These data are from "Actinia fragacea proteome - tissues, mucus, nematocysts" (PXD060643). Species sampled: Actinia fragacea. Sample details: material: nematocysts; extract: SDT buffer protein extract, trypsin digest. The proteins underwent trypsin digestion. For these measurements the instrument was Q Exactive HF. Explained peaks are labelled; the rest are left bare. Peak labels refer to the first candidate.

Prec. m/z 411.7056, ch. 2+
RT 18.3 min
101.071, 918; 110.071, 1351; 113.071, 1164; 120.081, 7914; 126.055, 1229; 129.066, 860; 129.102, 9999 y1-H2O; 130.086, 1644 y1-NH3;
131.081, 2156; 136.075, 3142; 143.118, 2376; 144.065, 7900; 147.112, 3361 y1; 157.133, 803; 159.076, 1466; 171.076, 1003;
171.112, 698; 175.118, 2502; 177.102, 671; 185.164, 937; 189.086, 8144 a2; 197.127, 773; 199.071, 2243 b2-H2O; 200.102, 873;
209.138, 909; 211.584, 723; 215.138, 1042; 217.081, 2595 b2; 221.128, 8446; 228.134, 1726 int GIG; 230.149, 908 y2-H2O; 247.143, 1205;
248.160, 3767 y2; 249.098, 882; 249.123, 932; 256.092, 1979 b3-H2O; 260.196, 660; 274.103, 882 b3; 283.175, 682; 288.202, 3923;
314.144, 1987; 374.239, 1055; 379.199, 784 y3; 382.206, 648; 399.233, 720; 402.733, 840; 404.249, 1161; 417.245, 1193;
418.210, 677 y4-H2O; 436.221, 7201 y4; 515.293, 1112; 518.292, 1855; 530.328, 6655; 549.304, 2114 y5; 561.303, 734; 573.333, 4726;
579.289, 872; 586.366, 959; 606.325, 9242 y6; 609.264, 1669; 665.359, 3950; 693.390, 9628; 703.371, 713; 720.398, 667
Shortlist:
1. DTGIGMTK | 99%
Chemical formula: C33H59N9O13S; Monoisotopic mass: 821.3953 Da; Precursor mass error: +1.6 ppm; Bonds covered: 6 of 7; Residues whose order the peaks leave open: D1-T2